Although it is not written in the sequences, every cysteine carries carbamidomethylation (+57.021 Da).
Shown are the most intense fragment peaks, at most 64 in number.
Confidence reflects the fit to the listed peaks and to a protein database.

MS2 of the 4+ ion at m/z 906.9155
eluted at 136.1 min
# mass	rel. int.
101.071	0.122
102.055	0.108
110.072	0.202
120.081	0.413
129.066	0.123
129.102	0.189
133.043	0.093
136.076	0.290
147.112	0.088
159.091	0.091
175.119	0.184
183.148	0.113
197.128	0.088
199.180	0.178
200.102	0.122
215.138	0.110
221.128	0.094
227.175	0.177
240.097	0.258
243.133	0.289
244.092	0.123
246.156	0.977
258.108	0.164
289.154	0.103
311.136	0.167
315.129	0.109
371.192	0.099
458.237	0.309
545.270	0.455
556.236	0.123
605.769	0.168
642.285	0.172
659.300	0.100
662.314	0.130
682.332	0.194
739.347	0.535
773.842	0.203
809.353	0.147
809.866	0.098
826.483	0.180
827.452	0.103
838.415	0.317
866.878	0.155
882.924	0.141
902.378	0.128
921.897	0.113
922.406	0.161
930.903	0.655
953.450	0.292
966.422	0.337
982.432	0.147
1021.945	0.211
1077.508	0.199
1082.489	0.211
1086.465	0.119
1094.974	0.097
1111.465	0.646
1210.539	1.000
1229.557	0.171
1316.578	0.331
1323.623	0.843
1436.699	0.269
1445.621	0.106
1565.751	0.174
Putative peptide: [Formyl]-FLSEHPGGEEVLLEQAGADATESFEDVGHSPDAR - 60%
Precursor neutral mass: 3623.633 Da
Labelled peaks: b11 (1210.54); y2 (246.16); b12 (1323.62); y18 2+ (930.90); b10 (1111.47); b6 (739.35); y5 (545.27); imm. F (120.08); y19 2+ (966.42); y12 (1316.58); y8 (838.42); y4 (458.24); y9 (953.45); int. LE (243.13); b13 (1436.70); int. EQ-H2O (240.10); y20-NH3 2+ (1021.95); y10 (1082.49); y14 2+ (773.84); imm. H (110.07); y6 (682.33); y1 (175.12); int. LL-CO (199.18); int. LL (227.18); b14 (1565.75); b5 (642.29); y11 (1229.56); b11 2+ (605.77); int. EQ (258.11); y18-NH3 2+ (922.41); y16 2+ (866.88); y15 2+ (809.35); b9 (982.43); b16 2+ (882.92); b12 2+ (662.31); y17 2+ (902.38); int. GGE (244.09); b10 2+ (556.24); int. AG (129.07); imm. Q (101.07); int. QA (200.10); y21-NH3 2+ (1086.47); y18-H2O 2+ (921.90); int. LE-CO (215.14); int. AGAD (315.13); imm. E (102.06); y13 (1445.62); b2 (289.15); int. LEQ (371.19); y21 2+ (1094.97)

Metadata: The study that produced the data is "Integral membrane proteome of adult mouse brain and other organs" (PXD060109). The sample material stems from Mus musculus. The sample: genotype: wild type; material: kidney; extract: integral membrane fraction (carbonate-extracted); time: adult. The enzyme used for digestion was trypsin.